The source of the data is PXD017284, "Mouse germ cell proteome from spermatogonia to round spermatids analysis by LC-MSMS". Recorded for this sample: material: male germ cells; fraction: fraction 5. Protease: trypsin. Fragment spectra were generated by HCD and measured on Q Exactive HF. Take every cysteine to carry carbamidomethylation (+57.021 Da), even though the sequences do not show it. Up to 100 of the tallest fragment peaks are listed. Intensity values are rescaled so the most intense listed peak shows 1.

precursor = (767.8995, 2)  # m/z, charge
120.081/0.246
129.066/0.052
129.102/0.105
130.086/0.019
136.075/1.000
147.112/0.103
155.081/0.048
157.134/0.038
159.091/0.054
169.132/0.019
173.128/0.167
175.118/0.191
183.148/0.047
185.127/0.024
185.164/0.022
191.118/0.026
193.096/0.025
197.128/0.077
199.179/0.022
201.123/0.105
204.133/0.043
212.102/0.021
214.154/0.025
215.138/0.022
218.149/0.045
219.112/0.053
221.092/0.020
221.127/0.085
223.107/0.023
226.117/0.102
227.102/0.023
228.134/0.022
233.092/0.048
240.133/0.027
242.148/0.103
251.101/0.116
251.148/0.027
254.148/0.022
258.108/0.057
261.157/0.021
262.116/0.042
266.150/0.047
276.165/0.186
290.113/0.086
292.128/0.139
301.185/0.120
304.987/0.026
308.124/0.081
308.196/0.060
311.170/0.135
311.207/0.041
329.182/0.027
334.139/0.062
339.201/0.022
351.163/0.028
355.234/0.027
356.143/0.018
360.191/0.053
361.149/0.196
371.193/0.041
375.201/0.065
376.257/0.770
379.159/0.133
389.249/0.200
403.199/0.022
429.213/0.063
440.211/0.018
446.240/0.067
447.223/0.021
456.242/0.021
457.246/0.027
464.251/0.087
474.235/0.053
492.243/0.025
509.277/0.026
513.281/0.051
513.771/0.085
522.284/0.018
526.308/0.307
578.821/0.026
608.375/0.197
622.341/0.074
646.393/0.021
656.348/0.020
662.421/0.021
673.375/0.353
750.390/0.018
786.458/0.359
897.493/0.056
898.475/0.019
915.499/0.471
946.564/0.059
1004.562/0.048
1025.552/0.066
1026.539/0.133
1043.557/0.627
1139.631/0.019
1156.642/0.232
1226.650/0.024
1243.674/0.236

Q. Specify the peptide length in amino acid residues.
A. 13 residues.

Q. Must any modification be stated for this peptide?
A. No.

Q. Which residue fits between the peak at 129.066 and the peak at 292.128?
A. The two peaks differ by 163.062; this matches tyrosine (Y), residue mass 163.063.

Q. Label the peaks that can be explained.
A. 175.118 -> y1; 276.165 -> y2; 389.249 -> y3; 526.308 -> y4; 673.375 -> y5; 786.458 -> y6; 915.499 -> y7; 1043.557 -> y8; 522.284 -> y8++; 1156.642 -> y9; 578.821 -> y9++; 1243.674 -> y10; 622.341 -> y10++; 129.066 -> b2; 292.128 -> b3; 379.159 -> b4; 492.243 -> b5; 509.277 -> y4-NH3; 656.348 -> y5-NH3; 897.493 -> y7-H2O; 898.475 -> y7-NH3; 1025.552 -> y8-H2O; 1026.539 -> y8-NH3; 513.281 -> y8-H2O++; 513.771 -> y8-NH3++; 1226.650 -> y10-NH3; 361.149 -> b4-H2O; 474.235 -> b5-H2O; 351.163 -> a4; 464.251 -> a5; 173.128 -> int(SL-CO); 193.096 -> int(GY-CO); 197.128 -> int(LT-H2O); 201.123 -> int(SL); 214.154 -> int(LQ-CO); 215.138 -> int(LT); 221.092 -> int(GY); 223.107 -> int(YS-CO); 233.092 -> int(YS-H2O); 242.148 -> int(LQ); 251.101 -> int(YS); 251.148 -> int(HL); 258.108 -> int(QE); 261.157 -> int(LF); 290.113 -> int(GYS-H2O); 308.124 -> int(GYS); 311.170 -> int(SLQ-H2O); 329.182 -> int(SLQ); 371.193 -> int(LQE); 120.081 -> imm F; 136.075 -> imm Y

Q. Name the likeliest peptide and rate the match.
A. AGYSLQELFHLTR, firm

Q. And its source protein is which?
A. RNA polymerase II-associated protein 1 (Rpap1, Q80TE0), residues 404 to 416.

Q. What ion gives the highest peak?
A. The annotation at m/z 136.075 is imm Y, which stands for the immonium ion of tyrosine.

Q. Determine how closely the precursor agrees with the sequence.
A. The deviation from the calculated m/z of 767.9043 is -6.2 ppm.